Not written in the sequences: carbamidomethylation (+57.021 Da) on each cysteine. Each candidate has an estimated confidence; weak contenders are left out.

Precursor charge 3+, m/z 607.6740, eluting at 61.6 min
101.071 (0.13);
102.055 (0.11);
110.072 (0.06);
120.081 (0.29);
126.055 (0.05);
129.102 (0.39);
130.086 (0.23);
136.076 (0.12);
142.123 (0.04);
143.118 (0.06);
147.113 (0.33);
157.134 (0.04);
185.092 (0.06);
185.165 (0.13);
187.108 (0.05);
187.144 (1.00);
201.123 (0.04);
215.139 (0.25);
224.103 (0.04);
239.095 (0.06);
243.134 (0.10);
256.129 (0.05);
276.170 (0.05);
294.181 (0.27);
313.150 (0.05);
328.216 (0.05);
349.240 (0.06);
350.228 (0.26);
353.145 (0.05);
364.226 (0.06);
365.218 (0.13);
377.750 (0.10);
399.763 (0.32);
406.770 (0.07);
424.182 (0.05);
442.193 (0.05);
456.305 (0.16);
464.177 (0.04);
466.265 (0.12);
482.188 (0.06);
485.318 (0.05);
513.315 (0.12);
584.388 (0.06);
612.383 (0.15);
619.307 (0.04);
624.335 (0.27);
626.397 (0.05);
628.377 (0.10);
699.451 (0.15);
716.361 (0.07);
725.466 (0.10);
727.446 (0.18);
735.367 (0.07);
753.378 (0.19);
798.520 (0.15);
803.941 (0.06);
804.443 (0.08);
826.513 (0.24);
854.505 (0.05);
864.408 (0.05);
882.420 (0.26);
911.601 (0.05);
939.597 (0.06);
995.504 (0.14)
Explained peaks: 102.06 -> E immonium, 120.08 -> F immonium, 129.10 -> y1-H2O+, 130.09 -> y1-NH3+, 147.11 -> y1+, 187.14 -> a2+, 215.14 -> b2+, 243.13 -> internal LE, 276.17 -> y2-H2O+, 294.18 -> y2+, 364.23 -> b6++, 365.22 -> y3+, 466.27 -> y4+, 513.32 -> internal KREV, 624.34 -> y6+, 628.38 -> b5+, 699.45 -> a6+, 727.45 -> b6+, 735.37 -> y7-H2O+, 753.38 -> y7+, 798.52 -> a7+, 803.94 -> y14++, 804.44 -> y14++ isotope, 826.51 -> b7+, 864.41 -> y8-H2O+, 882.42 -> y8+, 911.60 -> a8+, 939.60 -> b8+, 995.50 -> y9+
First choice: TIKREVVLEEGTTAFK
Confidence: confident
Mods: none; Calculated monoisotopic mass: 1820.0044 Da; Precursor mass error: -2.3 ppm; Bonds covered: 11 of 15; Protein: Platelet glycoprotein 4 (Cd36, Q08857)

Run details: Source organism: Mus musculus. Sample conditions: fraction: SAX fraction pH 11. Protease for the digest: trypsin. Fragmentation used: HCD.